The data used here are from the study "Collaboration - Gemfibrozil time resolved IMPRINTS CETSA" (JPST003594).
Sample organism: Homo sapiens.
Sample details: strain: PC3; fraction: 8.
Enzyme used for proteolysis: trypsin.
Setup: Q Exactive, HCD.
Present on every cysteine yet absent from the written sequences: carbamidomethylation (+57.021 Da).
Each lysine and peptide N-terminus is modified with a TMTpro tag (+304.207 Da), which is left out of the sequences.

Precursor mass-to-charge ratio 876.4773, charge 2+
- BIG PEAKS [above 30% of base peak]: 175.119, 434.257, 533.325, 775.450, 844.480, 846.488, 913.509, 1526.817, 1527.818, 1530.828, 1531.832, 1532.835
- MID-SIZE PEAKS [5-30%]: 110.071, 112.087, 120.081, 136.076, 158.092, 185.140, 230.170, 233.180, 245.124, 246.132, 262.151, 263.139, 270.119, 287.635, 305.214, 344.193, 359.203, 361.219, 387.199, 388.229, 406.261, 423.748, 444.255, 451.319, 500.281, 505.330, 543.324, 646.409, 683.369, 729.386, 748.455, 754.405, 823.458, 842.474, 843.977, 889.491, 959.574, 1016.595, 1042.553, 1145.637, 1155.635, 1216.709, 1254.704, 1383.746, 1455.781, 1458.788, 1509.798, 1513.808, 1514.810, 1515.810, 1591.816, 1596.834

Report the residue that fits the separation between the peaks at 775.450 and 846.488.
Between the peaks lies a gap of 71.038, matching alanine (A), for which the residue mass is 71.037.

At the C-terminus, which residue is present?
R, arginine.

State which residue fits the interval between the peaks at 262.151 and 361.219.
With a residue mass of 99.068, valine (V) matches the gap of 99.068.

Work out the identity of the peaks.
175.119 [y1 +R]; 262.151 [y2 +S]; 361.219 [y3 +V]; 434.257 [b1 +E]; 533.325 [b2 +V]; 646.409 [b3 +L]; 775.450 [b4 +E]; 846.488 [b5 +A]; 959.574 [b6 +L]; 1016.595 [b7 +G]; 1145.637 [b8 +E]; 158.092 [y1-NH3]; 245.124 [y2-NH3]; 344.193 [y3-NH3]; 444.255 [y4-CH4SO]; 543.324 [y5-CH4SO]; 729.386 [y7-CH4SO]; 842.474 [y8-CH4SO]; 913.509 [y9-CH4SO]; 1042.553 [y10-CH4SO]; 1155.635 [y11-CH4SO]; 1254.704 [y12-CH4SO]; 406.261 [a1]; 505.330 [a2]; 844.480 [p-CH4SO^2]; 112.087 [imm R-NH3]; 305.214 [cleaved tag]

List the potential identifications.
EVLEALGEVM[Oxidation]VSR
Match confidence: very high

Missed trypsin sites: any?
No site was missed.

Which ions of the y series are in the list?
y1, y2 and y3.